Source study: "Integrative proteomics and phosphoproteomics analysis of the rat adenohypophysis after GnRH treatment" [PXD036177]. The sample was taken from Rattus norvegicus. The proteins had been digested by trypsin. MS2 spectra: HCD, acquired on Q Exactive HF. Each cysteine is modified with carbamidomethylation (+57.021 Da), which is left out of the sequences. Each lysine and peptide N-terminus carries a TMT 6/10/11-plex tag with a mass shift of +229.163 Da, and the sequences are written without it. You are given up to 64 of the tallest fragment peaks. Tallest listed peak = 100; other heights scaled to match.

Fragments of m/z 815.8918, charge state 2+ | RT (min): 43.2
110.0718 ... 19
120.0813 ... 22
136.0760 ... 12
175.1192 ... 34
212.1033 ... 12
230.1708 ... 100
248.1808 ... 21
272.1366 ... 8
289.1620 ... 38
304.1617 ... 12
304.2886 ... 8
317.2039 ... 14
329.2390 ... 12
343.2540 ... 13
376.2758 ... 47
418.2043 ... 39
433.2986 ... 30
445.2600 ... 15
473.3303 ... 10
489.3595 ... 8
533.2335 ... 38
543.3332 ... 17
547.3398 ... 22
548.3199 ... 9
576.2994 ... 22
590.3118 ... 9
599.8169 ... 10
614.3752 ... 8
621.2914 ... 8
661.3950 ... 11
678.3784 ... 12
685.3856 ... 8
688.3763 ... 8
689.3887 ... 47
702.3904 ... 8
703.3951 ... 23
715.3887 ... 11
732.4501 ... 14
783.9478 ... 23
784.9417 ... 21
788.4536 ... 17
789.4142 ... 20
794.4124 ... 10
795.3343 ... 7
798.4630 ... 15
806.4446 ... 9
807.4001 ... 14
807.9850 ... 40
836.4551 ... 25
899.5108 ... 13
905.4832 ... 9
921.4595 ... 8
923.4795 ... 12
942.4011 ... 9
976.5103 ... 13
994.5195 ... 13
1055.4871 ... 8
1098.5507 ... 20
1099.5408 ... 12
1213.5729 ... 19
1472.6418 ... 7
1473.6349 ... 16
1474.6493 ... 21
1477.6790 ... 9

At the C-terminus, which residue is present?
Residue: arginine (R).

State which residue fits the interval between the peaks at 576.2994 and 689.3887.
The peaks are 113.0893 apart, matching leucine or isoleucine (L/I) with residue mass 113.0841.

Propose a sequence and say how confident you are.
SQMIFFDDENR - 0.99

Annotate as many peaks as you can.
175.1192 -> y1, 289.1620 -> y2, 418.2043 -> y3, 533.2335 -> y4, 795.3343 -> y6, 942.4011 -> y7, 1055.4871 -> y8, 317.2039 -> b1, 445.2600 -> b2, 576.2994 -> b3, 689.3887 -> b4, 836.4551 -> b5, 1098.5507 -> b7, 1213.5729 -> b8, 272.1366 -> y2-NH3, 661.3950 -> a4, 120.0813 -> immonium F, 230.1708 -> cleaved tag

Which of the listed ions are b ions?
b1, b2, b3, b4, b5, b7 and b8.